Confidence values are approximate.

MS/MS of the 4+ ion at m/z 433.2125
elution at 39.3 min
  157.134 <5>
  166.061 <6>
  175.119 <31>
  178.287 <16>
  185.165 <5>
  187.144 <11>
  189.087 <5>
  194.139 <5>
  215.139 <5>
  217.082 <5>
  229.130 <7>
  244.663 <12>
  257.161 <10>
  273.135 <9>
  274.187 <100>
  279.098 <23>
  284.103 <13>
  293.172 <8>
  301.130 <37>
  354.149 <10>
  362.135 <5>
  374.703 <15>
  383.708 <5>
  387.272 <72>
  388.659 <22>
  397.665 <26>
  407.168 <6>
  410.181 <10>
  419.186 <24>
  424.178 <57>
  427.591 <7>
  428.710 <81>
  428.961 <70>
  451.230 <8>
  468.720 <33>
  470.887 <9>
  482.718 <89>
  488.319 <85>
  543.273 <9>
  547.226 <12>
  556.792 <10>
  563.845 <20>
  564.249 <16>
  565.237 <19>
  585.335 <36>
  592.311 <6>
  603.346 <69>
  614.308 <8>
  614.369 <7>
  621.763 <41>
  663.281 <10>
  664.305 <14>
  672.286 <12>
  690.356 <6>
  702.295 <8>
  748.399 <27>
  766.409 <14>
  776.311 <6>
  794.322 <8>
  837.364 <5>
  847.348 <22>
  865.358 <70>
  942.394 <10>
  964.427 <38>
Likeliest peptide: YHPHGDSAVYDTIVR
Confidence: 99%
Mods: none | Monoisotopic mass: 1728.8220 Da | Cleavages seen: 10 of 14 | Residues whose order the peaks leave open: Y1-H2, P3-D6
Assigned peaks: [(175.119, "y1"), (187.144, "internal-TI-CO"), (189.087, "internal-DT-CO"), (194.139, "y3^2+"), (215.139, "internal-TI"), (217.082, "internal-DT"), (244.663, "y4^2+"), (257.161, "y2-NH3"), (273.135, "a2"), (274.187, "y2"), (279.098, "internal-YD"), (293.172, "y5-H2O^2+"), (301.130, "b2"), (354.149, "b6^2+"), (374.703, "y6-H2O^2+"), (383.708, "y6^2+"), (387.272, "y3"), (388.659, "b7-H2O^2+"), (397.665, "b7^2+"), (407.168, "internal-PHGD"), (424.178, "b8-H2O^2+"), (428.710, "precursor-H2O^4+"), (428.961, "precursor-NH3^4+"), (482.718, "b9^2+"), (488.319, "y4"), (564.249, "b10^2+"), (565.237, "internal-PHGDSA"), (585.335, "y5-H2O"), (603.346, "y5"), (621.763, "b11^2+"), (663.281, "b12-H2O^2+"), (672.286, "b12^2+"), (748.399, "y6-H2O"), (766.409, "y6"), (776.311, "b7-H2O"), (794.322, "b7"), (837.364, "a8"), (847.348, "b8-H2O"), (865.358, "b8"), (964.427, "b9")]

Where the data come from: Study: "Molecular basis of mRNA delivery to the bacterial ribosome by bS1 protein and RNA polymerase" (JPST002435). Sample origin: Escherichia coli. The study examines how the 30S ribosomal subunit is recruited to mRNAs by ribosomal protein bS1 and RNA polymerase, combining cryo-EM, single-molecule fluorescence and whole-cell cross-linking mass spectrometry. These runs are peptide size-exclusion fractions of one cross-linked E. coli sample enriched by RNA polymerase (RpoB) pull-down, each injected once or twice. Experimental condition: fraction: peptide SEC fraction 11. The sample was digested using trypsin. MS/MS acquired on Orbitrap Fusion Lumos.